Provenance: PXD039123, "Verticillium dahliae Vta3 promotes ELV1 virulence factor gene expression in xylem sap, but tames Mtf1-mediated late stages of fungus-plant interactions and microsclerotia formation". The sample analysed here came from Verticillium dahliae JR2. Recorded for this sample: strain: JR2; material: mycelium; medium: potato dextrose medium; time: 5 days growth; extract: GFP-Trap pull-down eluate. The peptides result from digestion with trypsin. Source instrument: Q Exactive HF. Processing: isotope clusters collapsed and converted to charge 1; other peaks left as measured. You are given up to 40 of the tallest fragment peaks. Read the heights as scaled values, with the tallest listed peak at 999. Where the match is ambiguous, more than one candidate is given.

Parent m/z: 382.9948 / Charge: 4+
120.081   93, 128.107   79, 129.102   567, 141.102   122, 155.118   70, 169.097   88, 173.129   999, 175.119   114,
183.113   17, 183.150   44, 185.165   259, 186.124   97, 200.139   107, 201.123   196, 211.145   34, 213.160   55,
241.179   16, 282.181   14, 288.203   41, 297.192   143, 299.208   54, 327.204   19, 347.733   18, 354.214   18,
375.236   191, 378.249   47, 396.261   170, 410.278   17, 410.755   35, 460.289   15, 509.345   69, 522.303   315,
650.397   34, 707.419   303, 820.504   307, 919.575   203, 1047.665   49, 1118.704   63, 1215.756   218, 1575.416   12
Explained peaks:
173.129	a2
522.303	y4
820.504	y7
707.419	y6
185.165	int. VI-28
1215.756	y11
919.575	y8
201.123	b2
375.236	y3
396.261	int. PAKV
297.192	int. PAK
141.102	int. PA-28
175.119	y1
200.139	int. AK
186.124	int. GK
120.081	immonium F
169.097	int. PA
509.345	int. PAKVI
1118.704	y10
213.160	int. VI
299.208	int. AKV
1047.665	y9
183.150	int. IP-28
288.203	y2
410.755	y7^2
211.145	int. IP
650.397	y5
354.214	y6^2
410.278	int. IPAK
183.113	b2-18
460.289	y8^2
282.181	int. IPA
Peptide candidates:
1) TVIPAKVIGKFSIR | 99%
Molecular formula: C72H125N19O17
Precursor error: +0.0 ppm
Cleavages seen: 12 of 13
Neutral mass: 1527.950 Da